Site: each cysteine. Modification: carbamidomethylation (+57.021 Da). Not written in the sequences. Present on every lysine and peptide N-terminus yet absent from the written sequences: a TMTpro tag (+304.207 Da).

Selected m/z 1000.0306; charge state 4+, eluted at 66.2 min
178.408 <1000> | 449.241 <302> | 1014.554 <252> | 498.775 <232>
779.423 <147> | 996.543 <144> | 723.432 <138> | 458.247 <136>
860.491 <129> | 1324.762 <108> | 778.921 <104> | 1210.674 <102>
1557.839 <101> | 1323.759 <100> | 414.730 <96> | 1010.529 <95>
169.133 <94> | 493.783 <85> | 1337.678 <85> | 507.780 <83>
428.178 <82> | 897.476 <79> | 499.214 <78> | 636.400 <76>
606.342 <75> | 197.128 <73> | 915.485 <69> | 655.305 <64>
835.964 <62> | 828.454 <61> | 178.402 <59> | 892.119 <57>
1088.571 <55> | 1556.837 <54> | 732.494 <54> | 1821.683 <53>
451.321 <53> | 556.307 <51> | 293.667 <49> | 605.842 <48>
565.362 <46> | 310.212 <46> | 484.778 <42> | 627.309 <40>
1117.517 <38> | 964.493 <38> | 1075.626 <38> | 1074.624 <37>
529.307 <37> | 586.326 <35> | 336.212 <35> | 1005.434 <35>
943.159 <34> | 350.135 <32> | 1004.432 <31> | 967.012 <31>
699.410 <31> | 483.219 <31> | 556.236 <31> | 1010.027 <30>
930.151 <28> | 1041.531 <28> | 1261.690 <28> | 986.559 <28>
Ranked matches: {"SHGLESVPVLPGSGEAGVSFDLPAQADTLHSANK as its M+1 isotope": "90%"}
Bonds covered: 17 of 33
Order taken from the database: S1-H2, P11-V18, S19-L22, P23-D27, T28-L29
Fragment assignments:
mz,ion
169.133,VP-CO internal
197.128,VP internal
293.667,b3²⁺
310.212,PVL internal
350.135,SFD internal
414.730,b5²⁺
428.178,PGSGE internal
449.241,b6-H2O²⁺
451.321,y1
458.247,b6²⁺
483.219,PAQAD internal
498.775,b7-H2O²⁺
499.214,PGSGEA internal
507.780,b7²⁺
529.307,b2
556.307,b8²⁺
565.362,y2
586.326,b3
605.842,b9²⁺
606.342,b9²⁺+i
636.400,y3
699.410,b4
723.432,y4
778.921,y12²⁺
779.423,y12²⁺+i
828.454,b5
860.491,y5
897.476,b6-H2O
915.485,b6
986.559,a7
996.543,b7-H2O
1010.027,y16²⁺
1010.529,y16²⁺+i
1014.554,b7
1074.624,y7
1075.626,y7+i
1210.674,b9
1323.759,b10
1324.762,b10+i
1556.837,y12
1557.839,y12+i

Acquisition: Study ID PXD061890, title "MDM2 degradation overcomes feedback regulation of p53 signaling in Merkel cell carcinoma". Material from Homo sapiens was analysed. Protein cleavage by trypsin. The fragmentation method was HCD, and the measurements were made on Orbitrap Fusion Lumos.